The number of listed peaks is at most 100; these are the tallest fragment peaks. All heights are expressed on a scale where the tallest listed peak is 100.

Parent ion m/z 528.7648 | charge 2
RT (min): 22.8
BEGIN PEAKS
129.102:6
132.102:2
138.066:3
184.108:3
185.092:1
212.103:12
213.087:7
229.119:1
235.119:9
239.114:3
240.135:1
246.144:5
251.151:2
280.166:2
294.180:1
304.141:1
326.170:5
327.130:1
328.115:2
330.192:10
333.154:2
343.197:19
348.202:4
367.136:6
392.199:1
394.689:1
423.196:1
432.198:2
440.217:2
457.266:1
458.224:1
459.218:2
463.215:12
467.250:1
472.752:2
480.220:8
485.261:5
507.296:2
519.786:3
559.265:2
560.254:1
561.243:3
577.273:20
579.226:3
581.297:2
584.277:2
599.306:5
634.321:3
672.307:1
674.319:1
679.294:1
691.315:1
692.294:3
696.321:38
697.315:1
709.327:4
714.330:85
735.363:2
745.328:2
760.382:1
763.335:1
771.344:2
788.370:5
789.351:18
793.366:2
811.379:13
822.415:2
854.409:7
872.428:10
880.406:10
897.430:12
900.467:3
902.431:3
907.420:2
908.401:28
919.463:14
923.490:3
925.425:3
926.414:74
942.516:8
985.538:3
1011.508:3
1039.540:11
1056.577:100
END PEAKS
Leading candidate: HPLHNDPNL
Reliability: high
Calculated mass: 1055.5148 Da | Precursor mass error: +0.2 ppm | Explained intensity: 53% | Bond coverage: 8 of 8 | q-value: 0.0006 | Protein: Exosome RNA helicase MTR4 (MTREX, P42285) | Protein's organism: Homo sapiens | Order not shown by the fragments: none
Matched peaks: y1+ 132.102, internal-PN-CO 184.108, internal-PN 212.103, internal-DP 213.087, y2-NH3+ 229.119, b2+ 235.119, y2+ 246.144, internal-LH 251.151, y3-NH3+ 326.170, internal-NDP 327.130, b3-H2O+ 330.192, y3+ 343.197, b3+ 348.202, internal-HND 367.136, y4-H2O+ 440.217, a4+ 457.266, y4+ 458.224, b8++ 463.215, b4-H2O+ 467.250, internal-LHND 480.220, b4+ 485.261, internal-PLHND 577.273, b5-H2O+ 581.297, b5+ 599.306, y6-H2O+ 691.315, y6-NH3+ 692.294, b6-H2O+ 696.321, y6+ 709.327, b6+ 714.330, b7-H2O+ 793.366, b7+ 811.379, y7+ 822.415, a8+ 897.430, y8-NH3+ 902.431, b8-H2O+ 907.420, b8-NH3+ 908.401, y8+ 919.463, b8+ 925.425
Likely co-fragmented peptide: SPHTPNEKF, charge 2, m/z 528.76; its peaks: b2+ 185.092, y2+ 294.180, b4+ 423.196, y5+ 634.321, y6+ 735.363, b7+ 763.335, y7+ 872.428

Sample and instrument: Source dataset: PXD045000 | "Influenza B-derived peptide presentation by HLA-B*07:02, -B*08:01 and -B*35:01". The sample was taken from Homo sapiens. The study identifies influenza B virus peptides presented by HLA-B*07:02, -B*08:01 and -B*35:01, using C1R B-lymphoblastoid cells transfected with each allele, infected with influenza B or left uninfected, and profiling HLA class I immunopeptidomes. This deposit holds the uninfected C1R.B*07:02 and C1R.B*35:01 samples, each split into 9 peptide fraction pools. Prep note: protease digestion skipped. Acquired on Q Exactive.